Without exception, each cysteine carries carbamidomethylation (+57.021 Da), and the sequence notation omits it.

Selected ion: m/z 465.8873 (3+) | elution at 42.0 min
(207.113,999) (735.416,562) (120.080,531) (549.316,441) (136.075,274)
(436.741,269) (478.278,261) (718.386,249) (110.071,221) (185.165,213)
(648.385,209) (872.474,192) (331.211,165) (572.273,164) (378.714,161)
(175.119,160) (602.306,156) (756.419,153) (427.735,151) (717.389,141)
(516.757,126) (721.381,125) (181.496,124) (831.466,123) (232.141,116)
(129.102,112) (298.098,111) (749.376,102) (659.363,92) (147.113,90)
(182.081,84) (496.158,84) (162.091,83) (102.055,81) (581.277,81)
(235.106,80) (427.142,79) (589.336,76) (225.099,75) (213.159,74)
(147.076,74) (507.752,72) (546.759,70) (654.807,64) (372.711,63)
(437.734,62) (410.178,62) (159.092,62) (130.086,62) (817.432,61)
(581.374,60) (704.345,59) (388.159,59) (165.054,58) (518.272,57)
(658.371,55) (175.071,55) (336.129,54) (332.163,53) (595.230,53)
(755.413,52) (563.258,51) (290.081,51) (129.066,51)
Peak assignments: 175.119 = y1+ +R, 232.141 = y2+ +G, 331.211 = y3+ +V, 478.278 = y4+ +F, 549.316 = y5+ +A, 648.385 = y6+ +V, 735.416 = y7+ +S, 872.474 = y8+ +H, 436.741 = y8++, 516.757 = y9++ +C, 581.277 = y10++ +E, 654.807 = y11++ +F, 235.106 = b2+ +SF, 718.386 = y7-NH3+, 427.735 = y8-H2O++, 507.752 = y9-H2O++, 572.273 = y10-H2O++, 207.113 = a2+, 225.099 = int HS, 290.081 = int EC, 298.098 = int CH, 427.142 = int ECH, 102.055 = immonium E, 110.071 = immonium H, 120.080 = immonium F
Match: SFECHSVAFVGR
Confidence: almost certain
Elemental formula: C61H90N18O18S
Theoretical neutral mass: 1394.6401 Da
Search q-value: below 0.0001
From protein: Kelch repeat-containing protein (TGME49_321420, S8FEK9)

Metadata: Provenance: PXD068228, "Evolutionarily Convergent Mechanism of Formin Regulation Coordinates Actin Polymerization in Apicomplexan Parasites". The biological material was derived from Toxoplasma gondii ME49. The study asks how formin 1 (FRM1) in Toxoplasma gondii is positioned at the parasite apex and regulated during the switch from intracellular replication to motility. Proteins bound to beads, likely co-purifying with FRM1, were identified by mass spectrometry; this revealed a complex with a protein methyltransferase. Recorded for this sample: strain: ME49; extract: in-gel tryptic digest. Proteolysis: trypsin. Run on Orbitrap Eclipse.